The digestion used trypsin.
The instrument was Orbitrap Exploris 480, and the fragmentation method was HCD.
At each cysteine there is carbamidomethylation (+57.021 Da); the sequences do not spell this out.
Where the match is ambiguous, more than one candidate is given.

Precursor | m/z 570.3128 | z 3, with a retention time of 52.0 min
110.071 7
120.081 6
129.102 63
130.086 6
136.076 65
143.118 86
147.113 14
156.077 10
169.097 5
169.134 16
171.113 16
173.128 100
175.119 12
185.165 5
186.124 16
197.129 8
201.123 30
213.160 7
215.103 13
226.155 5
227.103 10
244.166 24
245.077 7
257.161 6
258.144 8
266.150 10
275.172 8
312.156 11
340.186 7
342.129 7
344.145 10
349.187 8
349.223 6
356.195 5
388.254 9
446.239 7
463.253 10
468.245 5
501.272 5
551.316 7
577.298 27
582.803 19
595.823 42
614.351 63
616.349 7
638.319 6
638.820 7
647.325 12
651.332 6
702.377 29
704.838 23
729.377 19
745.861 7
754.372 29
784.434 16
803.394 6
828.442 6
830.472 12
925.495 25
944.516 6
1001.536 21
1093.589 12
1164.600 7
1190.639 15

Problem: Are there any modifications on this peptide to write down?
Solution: Modifications to report: none.

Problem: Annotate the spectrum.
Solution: y1 at 147.113; y2 at 275.172; y3 at 388.254; y5 at 614.351; y6 at 729.377; y7 at 828.442; y8 at 925.495; y8++ at 463.253; y10 at 1093.589; y11 at 1190.639; y11++ at 595.823; b2 at 171.113; b6 at 616.349; b8 at 784.434; y1-H2O at 129.102; y1-NH3 at 130.086; y2-H2O at 257.161; y2-NH3 at 258.144; a2 at 143.118; internal PA at 169.097; internal PV-CO at 169.134; internal GK at 186.124; internal PV at 197.129; internal VD at 215.103; internal KP at 226.155; internal PE at 227.103; internal PPA at 266.150; internal PVD at 312.156; internal PEI at 340.186; internal DPE at 342.129; internal YGK at 349.187; internal YGKP at 446.239; internal PEIQ at 468.245; internal PPAPVD at 577.298; internal PVDPEI at 651.332; Y immonium at 136.076

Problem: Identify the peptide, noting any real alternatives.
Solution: GLYGKPPAPVDPEIQK, high, 99%
Further peaks fit a co-eluting peptide: SIVDEYGNKGEEIVR (3+, m/z 569.96): y1 at 175.119; b2 at 201.123; y6 at 702.377; y7 at 830.472; y8 at 944.516; y9 at 1001.536; y10 at 1164.600